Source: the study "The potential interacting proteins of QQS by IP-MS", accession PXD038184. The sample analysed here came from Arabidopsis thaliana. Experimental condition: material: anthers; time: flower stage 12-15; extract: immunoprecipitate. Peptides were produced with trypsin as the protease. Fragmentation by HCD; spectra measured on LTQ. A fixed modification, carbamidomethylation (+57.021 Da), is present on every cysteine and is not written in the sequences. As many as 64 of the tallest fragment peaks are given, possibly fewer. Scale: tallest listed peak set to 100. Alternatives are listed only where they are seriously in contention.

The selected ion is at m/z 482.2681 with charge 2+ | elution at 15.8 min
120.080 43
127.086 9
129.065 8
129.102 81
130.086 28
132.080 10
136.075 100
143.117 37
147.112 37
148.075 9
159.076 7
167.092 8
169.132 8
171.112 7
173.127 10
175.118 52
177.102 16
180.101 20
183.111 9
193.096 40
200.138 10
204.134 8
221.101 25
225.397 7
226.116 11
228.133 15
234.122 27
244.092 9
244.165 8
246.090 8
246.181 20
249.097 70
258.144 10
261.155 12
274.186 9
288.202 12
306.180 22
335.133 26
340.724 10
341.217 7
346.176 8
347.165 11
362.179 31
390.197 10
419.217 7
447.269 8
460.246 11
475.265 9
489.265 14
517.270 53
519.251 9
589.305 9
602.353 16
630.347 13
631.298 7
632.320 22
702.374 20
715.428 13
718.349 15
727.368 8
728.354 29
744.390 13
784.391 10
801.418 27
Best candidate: [-17.0265]-QHLINEVK 50%; else [-17.0265]-QHLLNEVK 50%
The sequence fits with Ile and with Leu.
Observed mass: 962.522 Da
Peak annotations (best match):
129.102 → y1-H2O
130.086 → y1-NH3
147.112 → y1
221.101 → a2
246.181 → y2
249.097 → b2
341.217 → internal LIN
362.179 → b3
447.269 → a4
475.265 → b4
489.265 → y4
589.305 → b5
602.353 → y5
715.428 → y6
718.349 → b6